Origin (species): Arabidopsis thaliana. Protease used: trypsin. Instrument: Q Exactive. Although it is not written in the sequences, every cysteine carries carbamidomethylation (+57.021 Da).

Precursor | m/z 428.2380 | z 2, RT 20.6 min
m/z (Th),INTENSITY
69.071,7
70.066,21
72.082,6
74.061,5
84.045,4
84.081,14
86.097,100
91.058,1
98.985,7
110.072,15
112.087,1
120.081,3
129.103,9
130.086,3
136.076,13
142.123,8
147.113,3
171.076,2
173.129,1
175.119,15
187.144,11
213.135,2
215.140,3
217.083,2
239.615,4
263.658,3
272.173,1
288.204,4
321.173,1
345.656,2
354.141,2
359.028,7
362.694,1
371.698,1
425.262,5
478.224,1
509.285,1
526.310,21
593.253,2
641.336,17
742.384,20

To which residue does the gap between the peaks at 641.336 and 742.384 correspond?
The separation is 101.048, consistent with threonine (T) at residue mass 101.048.

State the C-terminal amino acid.
Arginine, i.e. R.

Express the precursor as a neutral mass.
In daltons, 854.461, from (m/z − 1.00728) × 2.

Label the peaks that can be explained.
175.119 = y1 +R | 288.204 = y2 +I | 425.262 = y3 +H | 526.310 = y4 +T | 263.658 = y4^2+ | 641.336 = y5 +D | 321.173 = y5^2+ | 742.384 = y6 +T | 371.698 = y6^2+ | 215.140 = b2 +IT | 509.285 = y4-NH3 | 362.694 = y6-H2O^2+ | 187.144 = a2 | 217.083 = internal-TD | 354.141 = internal-DTH | 74.061 = T immonium | 86.097 = L/I immonium | 110.072 = H immonium | 112.087 = R-NH3 immonium

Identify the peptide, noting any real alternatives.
{"ITDTHIR": "very strong, 99%"}

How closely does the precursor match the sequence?
Theory gives m/z 428.2378; the error is then +0.5 ppm.

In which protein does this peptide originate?
Cytochrome P450 71B6 (CYP71B6, O65787), residues 292 to 298; number of other genes with the same peptide: 4.

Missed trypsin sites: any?
Zero missed sites.